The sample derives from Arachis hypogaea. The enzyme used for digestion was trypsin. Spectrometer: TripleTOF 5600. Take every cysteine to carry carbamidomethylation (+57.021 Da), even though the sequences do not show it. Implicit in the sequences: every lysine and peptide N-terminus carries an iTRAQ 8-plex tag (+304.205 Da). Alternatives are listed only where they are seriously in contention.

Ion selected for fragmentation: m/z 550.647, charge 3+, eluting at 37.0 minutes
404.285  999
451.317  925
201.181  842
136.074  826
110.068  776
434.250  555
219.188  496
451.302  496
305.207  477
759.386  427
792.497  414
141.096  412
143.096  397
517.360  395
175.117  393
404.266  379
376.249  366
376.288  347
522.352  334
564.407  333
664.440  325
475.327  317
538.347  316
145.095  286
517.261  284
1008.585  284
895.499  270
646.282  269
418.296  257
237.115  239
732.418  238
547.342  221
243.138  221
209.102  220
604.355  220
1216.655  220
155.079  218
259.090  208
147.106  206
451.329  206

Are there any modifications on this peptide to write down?
No reportable modification.

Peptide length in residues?
The peptide is 11 residues long.

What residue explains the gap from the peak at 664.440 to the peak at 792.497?
Here the gap is 128.057, a match for glutamine (Q) with its residue mass of 128.059.

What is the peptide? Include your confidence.
VIFQVIENNNR [0.99]

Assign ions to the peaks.
175.117  y1
376.288  a1
404.285  b1
517.261  y4
517.360  b2
646.282  y5
664.440  b3
759.386  y6
792.497  b4